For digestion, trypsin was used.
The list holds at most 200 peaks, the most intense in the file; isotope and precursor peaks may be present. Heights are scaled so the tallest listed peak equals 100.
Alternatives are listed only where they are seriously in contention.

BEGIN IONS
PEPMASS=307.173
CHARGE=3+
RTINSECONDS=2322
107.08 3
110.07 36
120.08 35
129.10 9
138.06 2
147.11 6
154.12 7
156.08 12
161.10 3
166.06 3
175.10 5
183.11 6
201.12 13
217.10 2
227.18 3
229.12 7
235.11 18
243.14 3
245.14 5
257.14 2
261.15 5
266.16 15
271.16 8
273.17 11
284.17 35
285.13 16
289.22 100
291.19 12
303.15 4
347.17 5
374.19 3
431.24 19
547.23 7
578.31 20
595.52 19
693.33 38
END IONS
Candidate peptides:
#1 LLDFFHK - 99%
PTMs: none | Explained intensity: 46% | Cleavages seen: 5 of 6 | Neutral mass: 918.497 Da
Assigned peaks: 147.11 y1, 284.17 y2, 431.24 y3, 578.31 y4, 693.33 y5, 347.17 y5++, 227.18 b2, 129.10 y1-H2O, 266.16 y2-H2O, 547.23 internal DFFH, 110.07 imm. H, 120.08 imm. F